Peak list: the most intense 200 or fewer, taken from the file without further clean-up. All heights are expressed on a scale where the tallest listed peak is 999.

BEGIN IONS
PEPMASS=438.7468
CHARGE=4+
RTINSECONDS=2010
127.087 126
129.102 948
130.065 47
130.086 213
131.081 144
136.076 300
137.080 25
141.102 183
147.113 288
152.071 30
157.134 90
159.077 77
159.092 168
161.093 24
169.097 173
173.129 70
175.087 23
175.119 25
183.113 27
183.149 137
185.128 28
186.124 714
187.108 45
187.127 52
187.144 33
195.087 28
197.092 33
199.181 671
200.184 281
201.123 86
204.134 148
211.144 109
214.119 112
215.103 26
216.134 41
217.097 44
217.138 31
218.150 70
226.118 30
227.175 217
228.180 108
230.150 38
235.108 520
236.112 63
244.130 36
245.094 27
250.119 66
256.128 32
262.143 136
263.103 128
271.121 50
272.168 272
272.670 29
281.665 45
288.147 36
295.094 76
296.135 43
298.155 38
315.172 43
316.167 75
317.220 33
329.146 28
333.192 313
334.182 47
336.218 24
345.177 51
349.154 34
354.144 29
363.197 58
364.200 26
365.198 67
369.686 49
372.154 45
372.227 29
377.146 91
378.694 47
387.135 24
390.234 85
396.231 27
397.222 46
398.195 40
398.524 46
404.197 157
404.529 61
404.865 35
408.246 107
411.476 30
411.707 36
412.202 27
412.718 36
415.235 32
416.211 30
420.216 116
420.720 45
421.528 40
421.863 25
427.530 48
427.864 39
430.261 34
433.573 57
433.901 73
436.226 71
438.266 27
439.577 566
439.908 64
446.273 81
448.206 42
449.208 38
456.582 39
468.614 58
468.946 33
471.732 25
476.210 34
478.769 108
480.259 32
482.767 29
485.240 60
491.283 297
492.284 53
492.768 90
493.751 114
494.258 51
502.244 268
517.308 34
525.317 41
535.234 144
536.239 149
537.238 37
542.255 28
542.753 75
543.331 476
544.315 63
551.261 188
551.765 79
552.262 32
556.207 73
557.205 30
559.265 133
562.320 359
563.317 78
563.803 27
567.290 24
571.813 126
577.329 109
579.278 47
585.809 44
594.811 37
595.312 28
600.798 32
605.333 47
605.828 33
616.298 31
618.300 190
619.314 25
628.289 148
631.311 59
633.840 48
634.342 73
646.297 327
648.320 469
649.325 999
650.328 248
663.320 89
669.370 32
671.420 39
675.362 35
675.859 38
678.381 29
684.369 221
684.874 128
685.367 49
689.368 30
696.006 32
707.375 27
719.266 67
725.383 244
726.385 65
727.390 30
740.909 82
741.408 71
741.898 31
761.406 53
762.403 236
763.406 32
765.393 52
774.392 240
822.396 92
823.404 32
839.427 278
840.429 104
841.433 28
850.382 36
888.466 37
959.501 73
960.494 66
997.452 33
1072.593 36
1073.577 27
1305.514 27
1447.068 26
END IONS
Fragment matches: y1 +K at 147.113; y2 +A at 218.150; y3 +V at 317.220; y9++ at 480.259; y10 +L at 1072.593; y11++ +H at 605.333; y12++ +G at 633.840; y13++ +T at 684.369; y13+++ at 456.582; y14++ +L at 740.909; b2 +IS at 201.123; y1-H2O at 129.102; y1-NH3 at 130.086; y8-NH3++ at 436.226; y13-H2O++ at 675.362; y13-NH3++ at 675.859; b2-H2O at 183.113; a2 at 173.129; y12++ M+1 at 634.342; y13++ M+1 at 684.874; y14++ M+1 at 741.408
Peptide call: ISALTGHLANKEAEVAK
Assignment confidence: 0.90
Modifications: none
Molecular formula: C76H130N22O25
Theoretical neutral mass: 1750.9577 Da
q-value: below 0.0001
Source protein: Ankycorbin (Rai14, Q9EP71)
Residues: 750-766
Protein's organism: Mus musculus
Neutral mass: 1750.958 Da
Probable second peptide in the scan: NVDFNYATKDK, 3+, precursor 438.88. Ions: b2 at 214.119; b3 at 329.146; y3 at 390.234; y4 at 491.283; y5 at 562.320; y6 at 725.383; y7 at 839.427

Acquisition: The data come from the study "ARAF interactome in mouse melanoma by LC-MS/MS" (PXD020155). The sample derives from Mus musculus. Experimental condition: strain: NRAS-mutated mouse melanoma cells; material: cultured melanoma cells; medium: HAM F-12 with 10% fetal bovine serum; extract: anti-ARAF immunoprecipitation, on-bead tryptic digest. The digestion used trypsin. The spectra come from Q Exactive HF-X, and fragmentation was by HCD.